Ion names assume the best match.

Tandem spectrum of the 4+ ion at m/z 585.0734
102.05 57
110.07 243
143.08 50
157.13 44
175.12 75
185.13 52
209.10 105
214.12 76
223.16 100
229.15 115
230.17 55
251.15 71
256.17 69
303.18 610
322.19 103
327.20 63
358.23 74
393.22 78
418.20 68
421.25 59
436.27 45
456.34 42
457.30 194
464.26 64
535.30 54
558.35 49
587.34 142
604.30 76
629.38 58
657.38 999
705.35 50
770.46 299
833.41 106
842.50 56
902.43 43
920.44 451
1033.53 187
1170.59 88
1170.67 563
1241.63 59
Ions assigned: 175.12 is y1, 303.18 is y2, 418.20 is y3, 604.30 is y5, 705.35 is y6, 833.41 is y8, 920.44 is y9, 1033.53 is y10, 1170.59 is y11, 1241.63 is y12, 358.23 is b2, 457.30 is b3, 657.38 is b5, 770.46 is b6, 902.43 is y9-H2O, 629.38 is a5, 143.08 is internal AA, 157.13 is internal AL-CO, 185.13 is internal AL, 209.10 is internal AH, 214.12 is internal AAA, 223.16 is internal HI-CO, 251.15 is internal HI, 256.17 is internal ALA, 322.19 is internal LAH, 327.20 is internal ALAA, 393.22 is internal ALAH, 102.05 is E immonium, 110.07 is H immonium, 230.17 is intact tag
Peptide matches:
- [TMT6plex]-GAVEALAAALAHISGATSVDQR	0.99
Chemical formula: C97[13C]4H170N29[15N]O33
Monoisotopic mass: 2336.2651 Da
Precursor error: -0.3 ppm
Bond coverage: 14 of 21
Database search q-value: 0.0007
Protein match: Nucleolar RNA helicase 2 (DDX21, Q9NR30)
Measured neutral mass: 2336.264 Da

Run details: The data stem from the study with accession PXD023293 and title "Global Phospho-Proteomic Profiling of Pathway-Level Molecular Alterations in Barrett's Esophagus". Biological source: Homo sapiens. Sample details: material: esophageal biopsy; multiplexed: Barrett's esophagus, paired adjacent normal and non-Barrett's control biopsies. The protein sample was treated with trypsin for digestion. The mass spectrometer was Q Exactive HF-X. Processing: isotope clusters collapsed and converted to charge 1; other peaks left as measured.